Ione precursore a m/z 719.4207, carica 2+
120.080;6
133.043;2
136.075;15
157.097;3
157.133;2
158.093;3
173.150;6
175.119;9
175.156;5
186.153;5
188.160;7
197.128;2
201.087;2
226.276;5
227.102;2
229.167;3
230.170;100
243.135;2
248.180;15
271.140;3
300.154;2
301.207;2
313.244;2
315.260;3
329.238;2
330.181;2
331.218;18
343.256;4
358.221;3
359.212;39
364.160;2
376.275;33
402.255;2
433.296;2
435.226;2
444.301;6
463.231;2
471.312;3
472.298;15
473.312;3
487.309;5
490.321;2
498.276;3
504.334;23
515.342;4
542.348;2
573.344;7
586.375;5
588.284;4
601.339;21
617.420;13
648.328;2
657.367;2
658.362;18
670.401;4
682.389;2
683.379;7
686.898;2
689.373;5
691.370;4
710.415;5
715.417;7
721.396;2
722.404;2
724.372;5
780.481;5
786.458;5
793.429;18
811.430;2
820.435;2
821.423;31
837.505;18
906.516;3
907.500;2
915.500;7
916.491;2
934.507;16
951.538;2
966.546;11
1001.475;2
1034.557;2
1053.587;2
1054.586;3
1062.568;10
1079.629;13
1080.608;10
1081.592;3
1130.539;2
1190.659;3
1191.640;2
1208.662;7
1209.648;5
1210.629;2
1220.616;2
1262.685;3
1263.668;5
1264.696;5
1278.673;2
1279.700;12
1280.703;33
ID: [+229.1629]-ELEGYIQK[+229.1629], probability 0.90 or [+229.1629]-ELEGYLQK[+229.1629], probability 0.05
Modifications: a TMT 6/10/11-plex tag on the N-terminus and a TMT 6/10/11-plex tag on K8
Molecular formula: C60[13C]8H110N12[15N]2O19
Monoisotopic mass: 1436.8281 Da
Error: -0.9 ppm
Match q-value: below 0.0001
Neutral mass: 1436.827 Da
Assignments for the first candidate: 376.275 [y1] | 504.334 [y2] | 617.420 [y3] | 780.481 [y4] | 837.505 [y5] | 966.546 [y6] | 1079.629 [y7] | 359.212 [b1] | 472.298 [b2] | 601.339 [b3] | 658.362 [b4] | 821.423 [b5] | 934.507 [b6] | 1062.568 [b7] | 487.309 [y2-NH3] | 916.491 [b6-H2O] | 331.218 [a1] | 444.301 [a2] | 573.344 [a3] | 793.429 [a5] | 906.516 [a6] | 710.415 [p-H2O^2] | 243.135 [int(LE)] | 300.154 [int(LEG)] | 136.075 [imm. Y] | 230.170 [tag ion]

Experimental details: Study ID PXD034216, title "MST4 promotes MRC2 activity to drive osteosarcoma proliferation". The analysed material came from Homo sapiens. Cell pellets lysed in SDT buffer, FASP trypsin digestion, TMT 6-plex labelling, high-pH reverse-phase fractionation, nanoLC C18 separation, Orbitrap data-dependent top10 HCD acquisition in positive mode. Sample conditions: strain: SaOS-2; material: osteosarcoma cells; tmt mix: MST4 overexpression and empty vector control, three replicates each. Proteolysis was carried out with trypsin. How were the spectra acquired? On Orbitrap Fusion, using HCD.